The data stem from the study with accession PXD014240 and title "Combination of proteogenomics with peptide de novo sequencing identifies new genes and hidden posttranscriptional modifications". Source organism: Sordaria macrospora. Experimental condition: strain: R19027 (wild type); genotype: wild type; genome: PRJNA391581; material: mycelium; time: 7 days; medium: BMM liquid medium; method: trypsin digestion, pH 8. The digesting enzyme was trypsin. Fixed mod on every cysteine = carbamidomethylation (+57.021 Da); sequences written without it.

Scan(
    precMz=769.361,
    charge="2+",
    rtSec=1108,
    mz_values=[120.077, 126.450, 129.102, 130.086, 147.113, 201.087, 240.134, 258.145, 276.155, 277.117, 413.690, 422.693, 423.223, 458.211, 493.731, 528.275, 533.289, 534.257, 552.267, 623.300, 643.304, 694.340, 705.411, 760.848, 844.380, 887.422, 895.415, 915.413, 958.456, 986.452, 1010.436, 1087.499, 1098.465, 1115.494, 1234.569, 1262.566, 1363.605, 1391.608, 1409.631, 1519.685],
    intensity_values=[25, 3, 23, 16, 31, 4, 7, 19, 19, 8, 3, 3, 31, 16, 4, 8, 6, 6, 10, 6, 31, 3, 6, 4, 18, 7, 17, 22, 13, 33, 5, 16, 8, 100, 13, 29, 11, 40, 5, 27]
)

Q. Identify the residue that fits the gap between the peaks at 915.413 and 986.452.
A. A gap of 71.039 fits alanine (A), residue mass 71.037.

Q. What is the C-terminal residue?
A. Lysine, K.

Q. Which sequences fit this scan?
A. RELEDSNAAEFEK
Confidence in the match: high

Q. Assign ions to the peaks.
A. 147.113 is y1, 276.155 is y2, 423.223 is y3, 552.267 is y4, 623.300 is y5, 694.340 is y6, 895.415 is y8, 1010.436 is y9, 528.275 is b4, 643.304 is b5, 844.380 is b7, 422.693 is b7++, 915.413 is b8, 458.211 is b8++, 986.452 is b9, 493.731 is b9++, 1115.494 is b10, 1262.566 is b11, 1391.608 is b12, 129.102 is y1-H2O, 130.086 is y1-NH3, 258.145 is y2-H2O, 534.257 is y4-H2O, 1234.569 is y11-H2O, 1363.605 is y12-H2O, 413.690 is b7-H2O++, 1098.465 is b10-NH3, 887.422 is a8, 958.456 is a9, 1087.499 is a10, 760.848 is precursor-NH3++, 201.087 is internal-AE, 277.117 is internal-EF

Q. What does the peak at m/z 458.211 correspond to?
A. The identity of the m/z 458.211 peak is b8++: the first 8 residues (RELEDSNA), charge 2+.